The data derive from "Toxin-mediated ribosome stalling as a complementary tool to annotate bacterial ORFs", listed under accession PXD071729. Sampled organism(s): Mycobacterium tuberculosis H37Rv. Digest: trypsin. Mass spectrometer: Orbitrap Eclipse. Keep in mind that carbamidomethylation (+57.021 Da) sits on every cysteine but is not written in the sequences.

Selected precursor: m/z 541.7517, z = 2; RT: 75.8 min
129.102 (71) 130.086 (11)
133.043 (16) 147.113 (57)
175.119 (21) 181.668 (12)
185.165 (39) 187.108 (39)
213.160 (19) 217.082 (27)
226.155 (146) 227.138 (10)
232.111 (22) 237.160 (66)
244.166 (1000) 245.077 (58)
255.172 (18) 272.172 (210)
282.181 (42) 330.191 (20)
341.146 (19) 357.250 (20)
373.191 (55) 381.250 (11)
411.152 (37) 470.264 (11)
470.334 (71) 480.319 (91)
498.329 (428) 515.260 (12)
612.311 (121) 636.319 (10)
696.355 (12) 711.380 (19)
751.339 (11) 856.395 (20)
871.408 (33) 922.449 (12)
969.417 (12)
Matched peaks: y1 (175.119) | y6 (636.319) | y7 (751.339) | y9 (969.417)
Peptide candidates:
- LSMDSAAMTR, 90%
Molecular formula: C42H75N13O16S2; Calculated monoisotopic mass: 1081.4896 Da; Share of listed intensity explained: 2%; Cleavages seen: 4 of 9; Protein match: Polymerase/histidinol phosphatase N-terminal domain-containing protein (Rv3856c, P96221); Residues: 202-211; Residues the ladder does not order: S2-M3, S5-T9
Probable second peptide in the scan: VLCVPAGDPR, charge 2, m/z 542.28; its peaks: b2 (213.160) | y2 (272.172) | b3 (373.191) | y5 (515.260) | y6 (612.311) | y7 (711.380) | y8 (871.408)